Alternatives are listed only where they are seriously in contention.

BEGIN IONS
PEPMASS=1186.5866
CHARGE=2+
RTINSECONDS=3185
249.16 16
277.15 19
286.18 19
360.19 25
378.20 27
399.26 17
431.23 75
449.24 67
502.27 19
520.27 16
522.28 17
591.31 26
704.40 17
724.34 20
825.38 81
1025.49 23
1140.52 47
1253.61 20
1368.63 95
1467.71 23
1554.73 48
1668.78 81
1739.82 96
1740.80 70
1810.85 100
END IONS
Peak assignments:
mz,ion
522.28,y4
724.34,y6
825.38,y7
1025.49,y9
1140.52,y10
1253.61,y11
1368.63,y12
1467.71,y13
1554.73,y14
1668.78,y15
1739.82,y16
1810.85,y17
277.15,b2
378.20,b3
449.24,b4
704.40,b7
360.19,b3-H2O
431.23,b4-H2O
249.16,a2
286.18,int TAI
Shortlist: {"IYTAIAANSVDLDTVTSDMLMK": "high"}
Elemental formula: C102H170N24O36S2; Precursor mass error: -2.7 ppm; Matched intensity: 86%; Cleavages seen: 15 of 21; From protein: UDP-glucose:glycoprotein glucosyltransferase (NEZAVI_LOCUS8455, A0A9P0HBH6); Residues: 872-893; Precursor neutral mass: 2371.159 Da; Order not shown by the fragments: I1-Y2, T14-V15, S17-D18, M19-K22

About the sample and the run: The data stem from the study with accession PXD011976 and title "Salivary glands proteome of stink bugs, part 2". Sampled organism(s): Nezara viridula. Conditions of this sample: material: salivary glands; sex and stage: mature female; extract: soluble protein extract, trypsin digest. Protein cleavage by trypsin. Instrument used: Q Exactive Plus.